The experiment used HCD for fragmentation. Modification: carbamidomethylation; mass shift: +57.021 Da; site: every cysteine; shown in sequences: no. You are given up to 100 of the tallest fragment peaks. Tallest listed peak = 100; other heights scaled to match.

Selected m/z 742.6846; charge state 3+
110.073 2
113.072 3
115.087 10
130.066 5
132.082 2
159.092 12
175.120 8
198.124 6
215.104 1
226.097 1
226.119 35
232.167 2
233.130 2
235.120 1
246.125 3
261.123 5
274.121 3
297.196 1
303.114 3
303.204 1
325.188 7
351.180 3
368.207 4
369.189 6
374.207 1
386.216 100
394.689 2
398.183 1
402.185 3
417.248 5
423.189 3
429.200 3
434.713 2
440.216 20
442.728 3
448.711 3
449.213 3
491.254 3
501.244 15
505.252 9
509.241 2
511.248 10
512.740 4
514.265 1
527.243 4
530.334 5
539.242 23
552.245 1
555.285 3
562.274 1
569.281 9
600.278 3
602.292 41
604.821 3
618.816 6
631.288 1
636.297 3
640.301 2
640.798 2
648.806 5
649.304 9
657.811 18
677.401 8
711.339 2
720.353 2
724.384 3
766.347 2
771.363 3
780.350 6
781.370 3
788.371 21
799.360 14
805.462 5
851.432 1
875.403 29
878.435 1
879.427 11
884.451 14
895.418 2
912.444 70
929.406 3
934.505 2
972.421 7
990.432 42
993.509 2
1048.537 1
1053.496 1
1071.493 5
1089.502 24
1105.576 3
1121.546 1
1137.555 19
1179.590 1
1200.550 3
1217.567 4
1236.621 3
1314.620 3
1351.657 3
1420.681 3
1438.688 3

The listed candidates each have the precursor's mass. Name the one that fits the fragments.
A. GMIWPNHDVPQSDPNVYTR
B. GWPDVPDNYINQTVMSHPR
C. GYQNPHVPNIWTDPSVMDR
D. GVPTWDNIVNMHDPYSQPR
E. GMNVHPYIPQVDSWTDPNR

E
Matched ions (b and y): 1 for A, 1 for B, 1 for C, 1 for D and 25 for E.

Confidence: 99%
Ion assignments:
m/z 110.073: Imm-H
m/z 159.092: Imm-W
m/z 175.120: y1
m/z 198.124: int PQ-CO
m/z 215.104: int VD
m/z 226.119: int PQ
m/z 233.130: int PY-CO
m/z 235.120: int HP
m/z 246.125: int SW-CO
m/z 261.123: int PY
m/z 274.121: int SW
m/z 303.114: b3
m/z 325.188: int PQV
m/z 351.180: int NVH
m/z 368.207: y3-H2O
m/z 369.189: y3-NH3
m/z 374.207: int PYI
m/z 386.216: y3
m/z 394.689: y6(2+)
m/z 398.183: int HPY
m/z 402.185: b4
m/z 429.200: y7-H2O(2+)
m/z 440.216: int PQVD
m/z 501.244: y4
m/z 505.252: b9(2+)
m/z 511.248: a5
m/z 539.242: b5
m/z 569.281: b10(2+)
m/z 600.278: y10-H2O(2+)
m/z 602.292: y5
m/z 618.816: b11(2+)
m/z 636.297: b6
m/z 648.806: y11-H2O(2+)
m/z 657.811: y11(2+)
m/z 711.339: b13-NH3(2+)
m/z 771.363: a7
m/z 788.371: y6
m/z 799.360: b7
m/z 875.403: y7
m/z 884.451: a8
m/z 895.418: b8-NH3
m/z 912.444: b8
m/z 972.421: y8-H2O
m/z 990.432: y8
m/z 1071.493: y9-H2O
m/z 1089.502: y9
m/z 1137.555: b10
m/z 1217.567: y10
m/z 1236.621: b11
m/z 1314.620: y11
m/z 1351.657: b12
m/z 1420.681: b13-H2O
m/z 1438.688: b13